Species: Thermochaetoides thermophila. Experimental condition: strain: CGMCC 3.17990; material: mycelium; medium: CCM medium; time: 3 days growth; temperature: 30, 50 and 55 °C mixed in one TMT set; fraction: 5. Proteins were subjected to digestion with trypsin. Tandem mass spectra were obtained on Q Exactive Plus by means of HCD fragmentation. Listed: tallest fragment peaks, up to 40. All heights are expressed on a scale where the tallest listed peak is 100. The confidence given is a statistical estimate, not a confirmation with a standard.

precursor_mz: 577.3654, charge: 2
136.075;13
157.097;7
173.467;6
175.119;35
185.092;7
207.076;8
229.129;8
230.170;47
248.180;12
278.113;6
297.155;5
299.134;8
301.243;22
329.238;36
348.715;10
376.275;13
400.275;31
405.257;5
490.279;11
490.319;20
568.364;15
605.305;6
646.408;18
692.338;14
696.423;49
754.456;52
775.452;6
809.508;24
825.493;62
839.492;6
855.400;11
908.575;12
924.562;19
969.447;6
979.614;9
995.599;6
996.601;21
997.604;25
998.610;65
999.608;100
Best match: (+229.16)-VAPAQIVAR
Certainty: near certain
Elemental formula: C49[13C]4H93N14[15N]O13 | Calculated mass: 1152.7182 Da | Error: -1.7 ppm | Bonds covered: 7 of 8 | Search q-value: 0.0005 | Species: Chaetomium thermophilum | Observed mass: 1152.716 Da
Assignments: 175.119 [y1], 229.129 [y2-NH3], 230.170 [whole tag], 297.155 [int(PAQ)], 301.243 [a1], 329.238 [b1], 400.275 [b2], 568.364 [b4], 696.423 [b5], 754.456 [y7], 809.508 [b6], 825.493 [y8], 908.575 [b7], 979.614 [b8]